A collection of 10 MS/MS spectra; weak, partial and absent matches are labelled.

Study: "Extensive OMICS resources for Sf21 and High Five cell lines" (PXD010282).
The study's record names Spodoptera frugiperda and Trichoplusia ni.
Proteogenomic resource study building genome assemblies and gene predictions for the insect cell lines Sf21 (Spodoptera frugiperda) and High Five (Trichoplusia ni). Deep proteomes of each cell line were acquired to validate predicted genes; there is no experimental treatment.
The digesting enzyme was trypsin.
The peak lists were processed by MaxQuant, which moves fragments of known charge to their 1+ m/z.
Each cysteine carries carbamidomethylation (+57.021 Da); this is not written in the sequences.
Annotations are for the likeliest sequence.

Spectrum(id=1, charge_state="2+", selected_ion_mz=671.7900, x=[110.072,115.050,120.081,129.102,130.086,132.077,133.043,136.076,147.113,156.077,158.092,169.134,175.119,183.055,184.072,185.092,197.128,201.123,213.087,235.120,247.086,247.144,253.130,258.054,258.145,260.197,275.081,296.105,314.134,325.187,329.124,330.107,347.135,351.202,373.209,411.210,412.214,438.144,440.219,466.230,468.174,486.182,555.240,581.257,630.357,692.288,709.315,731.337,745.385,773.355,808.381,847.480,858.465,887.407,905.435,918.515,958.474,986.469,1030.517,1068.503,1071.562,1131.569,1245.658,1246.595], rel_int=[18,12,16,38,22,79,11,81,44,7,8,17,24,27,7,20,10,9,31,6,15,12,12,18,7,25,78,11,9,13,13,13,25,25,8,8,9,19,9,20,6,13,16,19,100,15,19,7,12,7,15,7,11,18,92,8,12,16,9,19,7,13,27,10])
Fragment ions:
120.08 immonium F
129.10 y1-H2O
130.09 y1-NH3
133.04 immonium C(cam)
136.08 immonium Y
147.11 y1
247.09 a2
258.05 b2-NH3
275.08 b2
325.19 internal PVQ
351.20 y3
438.14 b3
466.23 y4
555.24 internal PVQDD
581.26 y5
692.29 y6-NH3
709.32 y6
808.38 y7
905.44 y8
1068.50 y9
Putative IDs: {"NCYPVQDDGFK": "near certain"}

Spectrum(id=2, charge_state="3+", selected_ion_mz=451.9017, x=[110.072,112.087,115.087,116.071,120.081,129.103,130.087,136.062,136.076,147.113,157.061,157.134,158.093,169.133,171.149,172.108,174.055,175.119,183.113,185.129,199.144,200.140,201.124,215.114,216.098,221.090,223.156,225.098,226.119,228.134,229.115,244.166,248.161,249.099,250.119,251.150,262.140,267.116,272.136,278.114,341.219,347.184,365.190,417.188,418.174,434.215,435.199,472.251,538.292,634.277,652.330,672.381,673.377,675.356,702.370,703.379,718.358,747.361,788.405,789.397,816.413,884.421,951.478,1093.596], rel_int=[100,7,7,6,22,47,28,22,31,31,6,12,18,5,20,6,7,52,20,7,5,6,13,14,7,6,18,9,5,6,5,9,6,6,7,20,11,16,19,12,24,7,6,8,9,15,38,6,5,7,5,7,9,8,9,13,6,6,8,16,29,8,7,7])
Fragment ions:
110.07 immonium H
129.10 y1-H2O
130.09 y1-NH3
136.08 immonium Y
147.11 y1
223.16 a2
251.15 b2
262.14 y2
341.22 internal LNL
347.18 b3-H2O
365.19 b3
538.29 y4
652.33 y5
702.37 b6
789.40 y6
816.41 b7
Putative IDs: {"HLNLSHNYLDK": "near certain"}

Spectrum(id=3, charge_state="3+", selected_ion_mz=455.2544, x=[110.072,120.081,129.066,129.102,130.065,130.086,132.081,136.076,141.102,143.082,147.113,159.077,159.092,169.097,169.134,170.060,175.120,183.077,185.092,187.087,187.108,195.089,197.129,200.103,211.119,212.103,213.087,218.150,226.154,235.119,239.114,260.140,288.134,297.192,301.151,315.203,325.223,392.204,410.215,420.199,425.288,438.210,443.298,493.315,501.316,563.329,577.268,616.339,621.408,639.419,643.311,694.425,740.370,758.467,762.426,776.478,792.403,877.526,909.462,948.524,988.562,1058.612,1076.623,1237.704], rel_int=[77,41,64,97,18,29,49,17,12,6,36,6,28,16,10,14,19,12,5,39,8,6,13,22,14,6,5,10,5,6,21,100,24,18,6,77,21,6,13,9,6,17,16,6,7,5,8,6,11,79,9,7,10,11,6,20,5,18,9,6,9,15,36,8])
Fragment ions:
110.07 immonium H
129.10 y1-H2O
130.09 y1-NH3
141.10 internal PA-CO
147.11 y1
159.09 immonium W
169.10 internal PA
169.13 internal PV-CO
197.13 internal PV
200.10 internal AQ
211.12 internal TH-CO
218.15 y2
226.15 internal KP
235.12 internal HP
239.11 internal TH
260.14 a2
288.13 b2
297.19 y3-H2O
301.15 internal AQT
315.20 y3
325.22 internal PVK
425.29 y4-H2O
438.21 internal AQTH
443.30 y4
493.32 internal PVKPA
639.42 y6
776.48 y7
877.53 y8
988.56 y9-NH3
1058.61 y10-H2O
1076.62 y10
Putative IDs: {"TWAQTHPVKPAK": "near certain"}

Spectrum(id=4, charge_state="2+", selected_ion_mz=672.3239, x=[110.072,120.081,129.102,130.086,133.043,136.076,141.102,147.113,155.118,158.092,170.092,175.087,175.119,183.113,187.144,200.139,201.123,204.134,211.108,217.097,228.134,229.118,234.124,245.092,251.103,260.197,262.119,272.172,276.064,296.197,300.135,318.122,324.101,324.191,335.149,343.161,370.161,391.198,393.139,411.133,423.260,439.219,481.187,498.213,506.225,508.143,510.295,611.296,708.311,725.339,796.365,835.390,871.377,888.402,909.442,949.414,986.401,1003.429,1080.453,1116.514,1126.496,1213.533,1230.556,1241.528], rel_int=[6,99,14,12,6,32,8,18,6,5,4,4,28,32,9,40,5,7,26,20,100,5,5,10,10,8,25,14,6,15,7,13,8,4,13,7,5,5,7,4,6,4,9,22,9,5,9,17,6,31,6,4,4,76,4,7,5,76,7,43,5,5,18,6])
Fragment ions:
133.04 immonium C(cam)
136.08 immonium Y
158.09 y1-NH3
175.12 y1
200.14 a2
201.12 internal ID-CO
211.11 b2-NH3
228.13 b2
229.12 internal ID
318.12 y2-NH3
324.10 internal YC
324.19 b3-NH3
335.15 y2
343.16 internal NID
391.20 internal YNL
393.14 internal DYN
439.22 b4-NH3
481.19 y3-NH3
498.21 y3
506.23 internal NIDY
611.30 y4
708.31 y5-NH3
725.34 y5
871.38 y6-NH3
888.40 y6
986.40 y7-NH3
1003.43 y7
1116.51 y8
1213.53 y9-NH3
1230.56 y9
Putative IDs: {"INIDYNLYCR": "toss-up", "LNIDYNLYCR": "toss-up"}
The sequence fits with Ile and with Leu.

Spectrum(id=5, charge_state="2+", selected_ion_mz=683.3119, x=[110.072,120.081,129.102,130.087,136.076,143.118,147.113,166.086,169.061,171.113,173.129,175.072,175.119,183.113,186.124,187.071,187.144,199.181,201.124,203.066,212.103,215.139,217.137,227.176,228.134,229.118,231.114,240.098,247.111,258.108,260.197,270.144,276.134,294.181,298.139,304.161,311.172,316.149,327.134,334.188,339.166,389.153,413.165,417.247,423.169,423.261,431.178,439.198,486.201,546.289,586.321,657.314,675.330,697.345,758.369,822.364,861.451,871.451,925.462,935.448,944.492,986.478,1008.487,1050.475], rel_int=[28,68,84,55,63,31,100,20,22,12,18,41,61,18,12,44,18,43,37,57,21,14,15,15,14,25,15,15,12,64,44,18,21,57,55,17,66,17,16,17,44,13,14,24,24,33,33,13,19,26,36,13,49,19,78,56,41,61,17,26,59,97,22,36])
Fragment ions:
175.07 a2
175.12 y1
203.07 b2
298.14 b3-H2O
304.16 y2
316.15 b3
413.17 b4-H2O
417.25 y3
431.18 b4
546.29 y4
657.31 y5-H2O
675.33 y5
758.37 y6-CH4SO
822.36 y6
871.45 y7-CH4SO
935.45 y7
986.48 y8-CH4SO
1050.48 y8
Putative IDs: {"DSLDIM(ox)EELER": "near certain"}

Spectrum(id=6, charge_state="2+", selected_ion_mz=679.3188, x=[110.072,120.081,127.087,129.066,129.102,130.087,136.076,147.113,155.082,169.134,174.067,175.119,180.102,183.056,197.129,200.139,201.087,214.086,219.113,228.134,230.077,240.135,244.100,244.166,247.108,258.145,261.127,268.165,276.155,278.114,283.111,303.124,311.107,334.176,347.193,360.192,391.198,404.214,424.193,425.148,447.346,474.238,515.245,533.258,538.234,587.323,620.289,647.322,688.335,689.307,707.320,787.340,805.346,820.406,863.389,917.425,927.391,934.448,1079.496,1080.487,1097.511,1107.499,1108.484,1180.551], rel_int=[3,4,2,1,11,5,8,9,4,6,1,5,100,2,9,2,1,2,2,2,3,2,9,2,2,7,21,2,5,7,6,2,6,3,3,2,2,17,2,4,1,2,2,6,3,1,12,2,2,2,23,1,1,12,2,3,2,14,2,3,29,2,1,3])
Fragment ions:
129.07 internal GA
129.10 y1-H2O
130.09 y1-NH3
136.08 immonium Y
147.11 y1
197.13 b2-CH4SO
200.14 internal NL-CO
201.09 internal AE
228.13 internal NL
258.15 y2-H2O
261.13 b2
276.16 y2
278.11 internal YN
283.11 internal M(ox)Y-CO
311.11 internal M(ox)Y
347.19 y3
360.19 b3-CH4SO
391.20 internal YNL
404.21 y4
424.19 b3
425.15 internal M(ox)YN
474.24 b4-CH4SO
515.25 y5-H2O
533.26 y5
538.23 b4
587.32 b5-CH4SO
620.29 y6
647.32 parent-CH4SO++
689.31 y7-H2O
707.32 y7
820.41 y8
917.43 y9-NH3
934.45 y9
1079.50 y10-H2O
1080.49 y10-NH3
1097.51 y10
1180.55 y11-CH4SO
Putative IDs: {"IM(ox)YNLSSEGAEK": "near certain"}

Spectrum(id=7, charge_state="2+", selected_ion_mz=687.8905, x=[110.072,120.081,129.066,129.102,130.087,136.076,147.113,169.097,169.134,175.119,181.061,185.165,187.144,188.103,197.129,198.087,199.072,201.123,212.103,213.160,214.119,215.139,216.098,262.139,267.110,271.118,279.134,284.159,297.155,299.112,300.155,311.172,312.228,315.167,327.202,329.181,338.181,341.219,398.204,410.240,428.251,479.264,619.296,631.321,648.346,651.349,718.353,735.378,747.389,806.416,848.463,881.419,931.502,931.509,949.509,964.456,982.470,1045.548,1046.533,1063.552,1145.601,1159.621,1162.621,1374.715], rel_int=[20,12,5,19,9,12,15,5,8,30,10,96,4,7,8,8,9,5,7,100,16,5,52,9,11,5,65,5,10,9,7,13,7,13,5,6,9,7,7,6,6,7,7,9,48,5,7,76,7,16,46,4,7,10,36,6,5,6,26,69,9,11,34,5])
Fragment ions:
136.08 immonium Y
175.12 y1
185.17 a2
187.14 internal TL-CO
188.10 internal NT-CO
197.13 internal TL-H2O
198.09 internal NT-H2O
201.12 internal LS
212.10 internal PN
213.16 b2
214.12 internal VN
215.14 internal TL
216.10 internal NT
297.16 internal VNT-H2O
311.17 internal PNV
312.23 b3
315.17 internal VNT
327.20 internal LVN
329.18 internal NTL
338.18 y2
398.20 internal SPNV
428.25 internal LVNT
631.32 y5-NH3
648.35 y5
718.35 y6-NH3
735.38 y6
848.46 y7
931.50 y8-H2O
949.51 y8
1045.55 y9-H2O
1046.53 y9-NH3
1063.55 y9
1145.60 y10-NH3
1162.62 y10
Putative IDs: {"VLVNTLSPNVYR": "near certain"}

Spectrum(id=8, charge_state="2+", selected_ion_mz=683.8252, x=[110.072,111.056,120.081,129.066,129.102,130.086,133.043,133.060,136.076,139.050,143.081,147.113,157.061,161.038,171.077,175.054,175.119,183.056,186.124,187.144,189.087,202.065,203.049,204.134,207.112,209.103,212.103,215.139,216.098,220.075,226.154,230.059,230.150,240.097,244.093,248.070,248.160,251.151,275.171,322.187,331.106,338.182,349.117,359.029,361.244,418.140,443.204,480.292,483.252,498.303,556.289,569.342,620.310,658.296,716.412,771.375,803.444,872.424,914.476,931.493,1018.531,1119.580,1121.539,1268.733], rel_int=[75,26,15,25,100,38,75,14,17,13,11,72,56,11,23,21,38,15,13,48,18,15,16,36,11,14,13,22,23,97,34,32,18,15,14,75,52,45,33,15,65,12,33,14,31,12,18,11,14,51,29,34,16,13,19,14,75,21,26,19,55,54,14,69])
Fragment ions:
110.07 immonium H
120.08 immonium F
129.10 y1-H2O
130.09 y1-NH3
133.04 a1
147.11 y1
171.08 internal ST-H2O
187.14 internal LT-CO
189.09 internal ST
209.10 internal AH
215.14 internal LT
216.10 internal SQ
220.08 a2
230.06 b2-H2O
230.15 y2-H2O
248.07 b2
248.16 y2
251.15 internal HL
322.19 internal AHL
331.11 b3-H2O
349.12 b3
361.24 y3
418.14 b4-H2O
443.20 internal SFAH
480.29 y4-H2O
498.30 y4
569.34 y5
716.41 y6
803.44 y7
914.48 y8-NH3
931.49 y8
1018.53 y9
1119.58 y10
Putative IDs: {"CSTSQSFAHLTK": "near certain"}

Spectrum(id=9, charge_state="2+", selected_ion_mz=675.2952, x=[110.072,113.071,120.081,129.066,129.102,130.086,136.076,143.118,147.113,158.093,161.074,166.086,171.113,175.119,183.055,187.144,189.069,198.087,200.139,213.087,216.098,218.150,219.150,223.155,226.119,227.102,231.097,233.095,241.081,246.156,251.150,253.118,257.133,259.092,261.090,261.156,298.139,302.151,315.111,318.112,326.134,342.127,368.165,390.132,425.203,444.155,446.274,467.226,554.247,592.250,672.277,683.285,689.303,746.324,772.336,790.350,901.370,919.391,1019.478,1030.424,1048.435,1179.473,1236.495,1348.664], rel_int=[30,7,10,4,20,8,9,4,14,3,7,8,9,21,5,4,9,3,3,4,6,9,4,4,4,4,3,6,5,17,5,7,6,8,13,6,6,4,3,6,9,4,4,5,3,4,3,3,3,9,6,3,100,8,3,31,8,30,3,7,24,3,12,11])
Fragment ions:
143.12 a2
158.09 y1-NH3
161.07 internal GM-CO
171.11 b2
175.12 y1
189.07 internal GM
213.09 internal ET-H2O
231.10 internal ET
233.10 internal ME-CO
241.08 internal EE-H2O
246.16 y2
259.09 internal EE
261.09 internal ME
302.15 b3
315.11 internal PGC
318.11 internal GME
390.13 internal MEE
444.16 internal PGCE
592.25 y5
672.28 y6-NH3
689.30 y6
772.34 y7-H2O
790.35 y7
919.39 y8
1030.42 y9-H2O
1048.44 y9
1179.47 y10
1236.50 y11
Putative IDs: {"LGMEETPGCEAR": "near certain"}

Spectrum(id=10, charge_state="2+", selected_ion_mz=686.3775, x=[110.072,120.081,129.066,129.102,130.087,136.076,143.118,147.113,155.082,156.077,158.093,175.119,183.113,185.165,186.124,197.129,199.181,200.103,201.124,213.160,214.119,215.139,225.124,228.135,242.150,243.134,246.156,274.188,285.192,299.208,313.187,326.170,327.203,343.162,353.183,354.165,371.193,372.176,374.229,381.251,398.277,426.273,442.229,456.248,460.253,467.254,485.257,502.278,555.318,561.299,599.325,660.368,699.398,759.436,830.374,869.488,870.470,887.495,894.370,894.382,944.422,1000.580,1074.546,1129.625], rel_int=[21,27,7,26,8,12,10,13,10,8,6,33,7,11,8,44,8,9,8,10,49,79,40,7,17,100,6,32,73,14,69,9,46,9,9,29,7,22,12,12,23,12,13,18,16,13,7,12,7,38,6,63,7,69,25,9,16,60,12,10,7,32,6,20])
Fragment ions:
158.09 y1-NH3
175.12 y1
183.11 internal VT-H2O
201.12 internal VT
215.14 a2
225.12 b2-H2O
228.14 internal QV
242.15 internal LQ
243.13 b2
274.19 y2
327.20 internal QVV
353.18 internal ELQ-H2O
354.17 b3-H2O
371.19 internal ELQ
372.18 b3
460.25 y4
467.25 b4-H2O
485.26 b4
561.30 y5
660.37 y6
759.44 y7
869.49 y8-H2O
870.47 y8-NH3
887.50 y8
1000.58 y9
1129.63 y10
Putative IDs: {"ELELQVVTGEVR": "near certain"}